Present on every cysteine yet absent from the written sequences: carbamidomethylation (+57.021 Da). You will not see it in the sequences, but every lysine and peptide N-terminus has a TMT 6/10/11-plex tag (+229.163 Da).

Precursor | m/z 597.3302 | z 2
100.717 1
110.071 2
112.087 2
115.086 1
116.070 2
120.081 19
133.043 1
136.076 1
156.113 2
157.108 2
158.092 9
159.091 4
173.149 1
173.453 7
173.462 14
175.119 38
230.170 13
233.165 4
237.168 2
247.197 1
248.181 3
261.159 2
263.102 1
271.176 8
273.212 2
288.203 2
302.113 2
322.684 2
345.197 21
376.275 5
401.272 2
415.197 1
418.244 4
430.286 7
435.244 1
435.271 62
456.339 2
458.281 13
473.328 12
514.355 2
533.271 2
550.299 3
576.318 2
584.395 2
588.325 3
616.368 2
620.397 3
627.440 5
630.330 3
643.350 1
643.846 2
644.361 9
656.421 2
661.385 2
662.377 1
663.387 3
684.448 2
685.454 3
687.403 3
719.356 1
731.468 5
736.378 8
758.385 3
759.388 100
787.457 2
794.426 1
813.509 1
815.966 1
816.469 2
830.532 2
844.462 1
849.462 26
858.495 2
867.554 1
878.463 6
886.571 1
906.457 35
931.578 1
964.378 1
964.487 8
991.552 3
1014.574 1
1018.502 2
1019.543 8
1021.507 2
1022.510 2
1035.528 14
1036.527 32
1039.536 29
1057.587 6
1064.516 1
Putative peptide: DIWDFLR (prob. 99%)
Formula: C54[13C]4H85N12[15N]O14
Bonds covered: 6 of 6
Organism: Homo sapiens
Matched peaks:
175.12 → y(1)+
288.20 → y(2)+
435.27 → y(3)+
550.30 → y(4)+
736.38 → y(5)+
849.46 → y(6)+
345.20 → b(1)+
458.28 → b(2)+
644.36 → b(3)+
759.39 → b(4)+
906.46 → b(5)+
1019.54 → b(6)+
157.11 → y(1)-H2O+
158.09 → y(1)-NH3+
271.18 → y(2)-NH3+
418.24 → y(3)-NH3+
533.27 → y(4)-NH3+
719.36 → y(5)-NH3+
430.29 → a(2)+
616.37 → a(3)+
878.46 → a(5)+
991.55 → a(6)+
588.33 → precursor-H2O++
233.17 → FL-CO internal
261.16 → FL internal
263.10 → DF internal
302.11 → WD internal
415.20 → IWD internal
112.09 → imm(R-NH3)
120.08 → imm(F)
159.09 → imm(W)
230.17 → cleaved tag

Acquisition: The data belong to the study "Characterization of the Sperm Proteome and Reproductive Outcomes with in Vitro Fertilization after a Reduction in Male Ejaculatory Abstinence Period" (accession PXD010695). Species of origin: Homo sapiens. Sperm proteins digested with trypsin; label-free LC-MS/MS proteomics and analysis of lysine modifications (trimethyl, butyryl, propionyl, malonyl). Sample details: material: sperm from semen; clinical group: normal. Protein digestion was performed with trypsin. Run on Orbitrap Fusion, fragmented with HCD.